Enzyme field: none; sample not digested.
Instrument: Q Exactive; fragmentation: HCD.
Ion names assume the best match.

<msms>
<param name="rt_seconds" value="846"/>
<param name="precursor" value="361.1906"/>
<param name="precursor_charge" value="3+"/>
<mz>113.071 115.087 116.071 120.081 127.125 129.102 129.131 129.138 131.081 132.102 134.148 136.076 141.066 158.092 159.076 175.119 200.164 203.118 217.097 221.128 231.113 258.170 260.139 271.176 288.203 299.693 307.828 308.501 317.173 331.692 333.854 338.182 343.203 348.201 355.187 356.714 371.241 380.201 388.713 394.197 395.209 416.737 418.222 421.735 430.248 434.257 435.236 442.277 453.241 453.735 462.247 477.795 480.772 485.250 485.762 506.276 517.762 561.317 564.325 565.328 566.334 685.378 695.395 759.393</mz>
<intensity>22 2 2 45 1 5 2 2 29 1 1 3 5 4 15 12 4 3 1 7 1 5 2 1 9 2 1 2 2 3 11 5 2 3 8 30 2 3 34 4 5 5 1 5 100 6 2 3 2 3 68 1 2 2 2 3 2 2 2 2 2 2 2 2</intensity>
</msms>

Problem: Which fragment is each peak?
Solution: 120.081 [F immonium] | 131.081 [a2] | 141.066 [b2-H2O] | 158.092 [y1-NH3] | 159.076 [b2] | 175.119 [y1] | 271.176 [y2-NH3] | 288.203 [y2] | 299.693 [y5-CH4SO++] | 308.501 [y7+++] | 331.692 [y5++] | 355.187 [precursor-H2O+++] | 356.714 [y6-CH4SO++] | 371.241 [y3-CH4SO] | 380.201 [y6-NH3++] | 388.713 [y6++] | 418.222 [FNR internal] | 430.248 [y7-CH4SO++] | 435.236 [y3] | 442.277 [y4-CH4SO] | 453.735 [y7-NH3++] | 462.247 [y7++] | 506.276 [y4] | 759.393 [y6-NH3]

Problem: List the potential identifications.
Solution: GTFNRAM[+15.9949]LR
Confidence in the match: firm, 99%